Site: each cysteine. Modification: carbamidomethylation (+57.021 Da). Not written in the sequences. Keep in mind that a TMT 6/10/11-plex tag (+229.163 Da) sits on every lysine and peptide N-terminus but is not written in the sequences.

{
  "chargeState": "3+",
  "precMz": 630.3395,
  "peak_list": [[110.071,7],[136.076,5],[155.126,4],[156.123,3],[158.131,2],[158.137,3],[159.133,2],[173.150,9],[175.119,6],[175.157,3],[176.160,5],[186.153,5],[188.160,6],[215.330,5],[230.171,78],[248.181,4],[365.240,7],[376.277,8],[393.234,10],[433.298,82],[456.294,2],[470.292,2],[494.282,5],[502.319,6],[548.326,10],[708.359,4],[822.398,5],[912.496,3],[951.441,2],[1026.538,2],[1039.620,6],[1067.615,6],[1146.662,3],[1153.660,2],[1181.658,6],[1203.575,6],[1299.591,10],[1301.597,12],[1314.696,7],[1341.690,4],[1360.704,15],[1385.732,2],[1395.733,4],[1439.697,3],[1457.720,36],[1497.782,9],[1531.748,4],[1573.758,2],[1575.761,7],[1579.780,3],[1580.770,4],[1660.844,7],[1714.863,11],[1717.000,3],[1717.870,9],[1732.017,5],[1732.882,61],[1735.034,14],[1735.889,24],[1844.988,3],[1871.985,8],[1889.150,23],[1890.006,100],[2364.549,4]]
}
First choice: YTSKENCN[Deamidated]GK
Confidence: 0.99
Formula: C72[13C]12H136N17[15N]3O26S
Precursor error: -0.1 ppm
Share of listed intensity explained: 35%
Protein: Large ribosomal subunit protein uL3m (MRPL3, P09001)
Residues: 132-141
Species: Homo sapiens
Peak assignments: {"imm(Y)": 136.076, "tag ion": 230.171, "a1": 365.240, "y1": 376.277, "b1": 393.234, "y2": 433.298, "b2": 494.282, "y3": 548.326, "y4": 708.359, "y5": 822.398, "y6": 951.441, "a5": 1039.620, "b5": 1067.615, "a6": 1153.660, "b6": 1181.658, "b7": 1341.690, "y8": 1395.733, "b8-NH3": 1439.697}

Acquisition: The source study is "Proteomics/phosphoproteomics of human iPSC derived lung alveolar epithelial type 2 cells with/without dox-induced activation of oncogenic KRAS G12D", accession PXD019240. Biological source: Homo sapiens. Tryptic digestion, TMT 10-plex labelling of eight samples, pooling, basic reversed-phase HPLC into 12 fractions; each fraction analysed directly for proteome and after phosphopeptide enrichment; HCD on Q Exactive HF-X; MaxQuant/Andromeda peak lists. Recorded for this sample: strain: iPSC line with NKX2-1 GFP and SFTPC tdTomato reporters; material: iPSC-derived alveolar epithelial type 2 cells; genotype: doxycycline-inducible KRAS G12D in AAVS1; extract: whole proteome; tmt mix: doxycycline vs vehicle. Enzymatic digestion was performed using trypsin. MS used: Q Exactive HF-X. Where isotope peaks gave a fragment's charge, it was converted to its singly charged m/z.